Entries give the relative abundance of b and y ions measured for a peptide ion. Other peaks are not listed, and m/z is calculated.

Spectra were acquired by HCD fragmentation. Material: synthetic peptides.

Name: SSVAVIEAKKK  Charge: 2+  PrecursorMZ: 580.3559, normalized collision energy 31
147.113 = 290 [y1];
175.071 = 230 [b2];
274.140 = 480 [b3];
275.208 = 160 [y2];
345.177 = 760 [b4];
358.737 = 30 [y6++];
403.303 = 90 [y3];
408.271 = 70 [y7++];
443.790 = 320 [y8++];
444.245 = 250 [b5];
474.340 = 220 [y4];
493.324 = 520 [y9++];
536.840 = 130 [y10++];
557.329 = 30 [b6];
603.382 = 410 [y5];
686.372 = 30 [b7];
716.466 = 1000 [y6];
815.535 = 670 [y7];
886.572 = 800 [y8];
985.640 = 110 [y9];
1013.599 = 90 [b10]

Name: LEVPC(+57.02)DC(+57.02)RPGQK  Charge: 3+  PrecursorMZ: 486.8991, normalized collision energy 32
147.113 = 30 [y1];
243.134 = 430 [b2];
342.202 = 10 [b3];
373.192 = 30 [y6++];
429.246 = 50 [y4];
510.721 = 100 [y8++];
559.247 = 1000 [y9++];
585.347 = 10 [y5];
608.782 = 150 [y10++];
673.303 = 10 [y11++];
745.377 = 90 [y6];
860.404 = 90 [y7];
1020.435 = 110 [y8];
1117.488 = 40 [y9]

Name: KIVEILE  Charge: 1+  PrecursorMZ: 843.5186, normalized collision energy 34
148.060 = 60 [y1];
242.186 = 220 [b2];
261.145 = 360 [y2];
341.255 = 470 [b3];
374.229 = 70 [y3];
470.297 = 560 [b4];
503.271 = 30 [y4];
583.381 = 1000 [b5];
602.340 = 30 [y5];
696.465 = 360 [b6]

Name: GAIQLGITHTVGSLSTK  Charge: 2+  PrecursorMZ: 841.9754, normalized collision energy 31
129.066 = 30 [b2];
147.113 = 190 [y1];
242.150 = 1000 [b3];
248.160 = 220 [y2];
335.193 = 300 [y3];
370.208 = 430 [b4];
448.277 = 110 [y4];
483.293 = 150 [b5];
515.780 = 20 [y10++];
535.309 = 90 [y5];
540.314 = 170 [b6];
592.330 = 410 [y6];
600.833 = 150 [y12++];
618.341 = 30 [b13++];
653.398 = 70 [b7];
657.375 = 250 [y13++];
691.398 = 210 [y7];
721.404 = 150 [y14++];
777.946 = 90 [y15++];
792.446 = 270 [y8];
891.505 = 70 [b9];
929.505 = 340 [y9];
992.552 = 70 [b10];
1030.553 = 620 [y10];
1091.621 = 80 [b11];
1143.637 = 160 [y11];
1200.658 = 960 [y12];
1235.674 = 50 [b13];
1313.742 = 420 [y13];
1348.758 = 30 [b14];
1435.790 = 40 [b15];
1441.801 = 90 [y14]

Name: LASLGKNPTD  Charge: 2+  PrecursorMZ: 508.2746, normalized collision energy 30
134.045 = 50 [y1];
185.128 = 860 [b2];
235.092 = 50 [y2];
272.160 = 350 [b3];
332.145 = 280 [y3];
372.698 = 80 [y7++];
391.232 = 20 [b8++];
416.214 = 40 [y8++];
441.756 = 20 [b9++];
442.266 = 10 [b5];
446.188 = 220 [y4];
570.361 = 30 [b6];
574.283 = 100 [y5];
631.305 = 1000 [y6];
684.404 = 170 [b7];
744.389 = 220 [y7];
831.421 = 770 [y8];
902.458 = 190 [y9]

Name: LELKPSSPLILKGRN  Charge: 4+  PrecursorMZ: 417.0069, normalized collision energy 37
133.061 = 90 [y1];
237.643 = 40 [y4++];
243.134 = 190 [b2];
294.185 = 40 [y5++];
346.183 = 450 [y3];
350.727 = 50 [y6++];
394.572 = 60 [y11+++];
407.269 = 50 [y7++];
455.795 = 380 [y8++];
474.278 = 690 [y4];
499.311 = 110 [y9++];
542.827 = 160 [y10++];
581.366 = 40 [b5];
587.362 = 1000 [y5];
591.354 = 270 [y11++];
700.446 = 580 [y6];
755.430 = 40 [b7];
813.531 = 200 [y7];
852.483 = 50 [b8];
910.583 = 460 [y8];
997.615 = 100 [y9];
1084.647 = 220 [y10]

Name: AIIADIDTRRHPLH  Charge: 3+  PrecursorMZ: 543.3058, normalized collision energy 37
156.077 = 190 [y1];
185.128 = 250 [b2];
366.214 = 90 [y3];
458.765 = 410 [y7++];
485.272 = 30 [b9++];
503.272 = 20 [y4];
516.278 = 40 [y8++];
572.820 = 300 [y9++];
630.334 = 160 [y10++];
631.852 = 30 [b11++];
665.852 = 560 [y11++];
722.394 = 1000 [y12++];
778.936 = 50 [y13++]

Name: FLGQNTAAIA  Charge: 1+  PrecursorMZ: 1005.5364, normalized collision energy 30
261.160 = 1000 [b2];
318.181 = 310 [b3];
446.240 = 621 [b4];
560.283 = 379 [b5];
661.330 = 431 [b6];
732.367 = 759 [b7];
803.405 = 862 [b8]

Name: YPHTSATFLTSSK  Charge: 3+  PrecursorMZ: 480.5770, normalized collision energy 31
147.113 = 140 [y1];
161.092 = 20 [y3++];
211.616 = 20 [y4++];
234.145 = 250 [y2];
250.119 = 10 [b4++];
261.123 = 50 [b2];
268.158 = 30 [y5++];
293.635 = 20 [b5++];
321.177 = 400 [y3];
329.153 = 10 [b6++];
341.692 = 30 [y6++];
379.677 = 10 [b7++];
398.182 = 70 [b3];
422.225 = 1000 [y4];
453.211 = 20 [b8++];
499.230 = 40 [b4];
535.309 = 770 [y5];
586.262 = 40 [b5];
590.304 = 20 [y11++];
638.830 = 30 [y12++];
657.299 = 150 [b6];
682.377 = 420 [y6];
758.347 = 190 [b7];
783.425 = 80 [y7];
854.462 = 20 [y8];
905.415 = 140 [b8];
941.494 = 20 [y9];
1042.542 = 20 [y10]

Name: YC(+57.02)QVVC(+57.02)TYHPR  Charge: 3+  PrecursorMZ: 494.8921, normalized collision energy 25
175.119 = 54 [y1];
205.119 = 21 [y3++];
272.172 = 376 [y2];
286.651 = 32 [y4++];
324.101 = 624 [b2];
337.174 = 54 [y5++];
409.231 = 247 [y3];
417.190 = 247 [y6++];
452.160 = 151 [b3];
466.724 = 398 [y7++];
516.258 = 430 [y8++];
551.228 = 140 [b4];
580.287 = 1000 [y9++];
650.297 = 75 [b5];
660.303 = 677 [y10++];
673.342 = 258 [y5];
833.372 = 376 [y6];
932.441 = 301 [y7];
1031.509 = 54 [y8]

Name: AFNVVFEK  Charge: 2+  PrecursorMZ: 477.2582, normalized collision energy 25
147.113 = 70 [y1];
219.113 = 370 [b2];
276.155 = 70 [y2];
333.156 = 170 [b3];
368.205 = 20 [y6++];
423.224 = 220 [y3];
432.224 = 60 [b4];
441.740 = 90 [y7++];
522.292 = 350 [y4];
531.293 = 10 [b5];
621.361 = 230 [y5];
735.404 = 1000 [y6];
882.472 = 60 [y7]

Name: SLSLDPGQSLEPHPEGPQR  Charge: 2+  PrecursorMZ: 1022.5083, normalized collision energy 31
175.119 = 80 [y1];
201.123 = 200 [b2];
288.155 = 140 [b3];
400.230 = 40 [y3];
401.239 = 10 [b4];
457.252 = 290 [y4];
516.266 = 60 [b5];
586.294 = 30 [y5];
670.341 = 20 [b7];
683.347 = 670 [y6];
687.842 = 20 [y12++];
716.352 = 30 [y13++];
764.879 = 1000 [y14++];
798.399 = 50 [b8];
820.406 = 50 [y7];
822.392 = 60 [y15++];
822.897 = 40 [b16++];
878.934 = 20 [y16++];
885.431 = 20 [b9];
917.459 = 830 [y8];
922.450 = 40 [y17++];
998.515 = 20 [b10];
1046.501 = 180 [y9];
1127.558 = 40 [b11];
1159.585 = 90 [y10];
1246.617 = 170 [y11];
1361.670 = 70 [b13];
1374.676 = 30 [y12];
1431.698 = 50 [y13];
1528.750 = 300 [y14];
1587.765 = 20 [b15];
1643.777 = 40 [y15];
1644.786 = 40 [b16]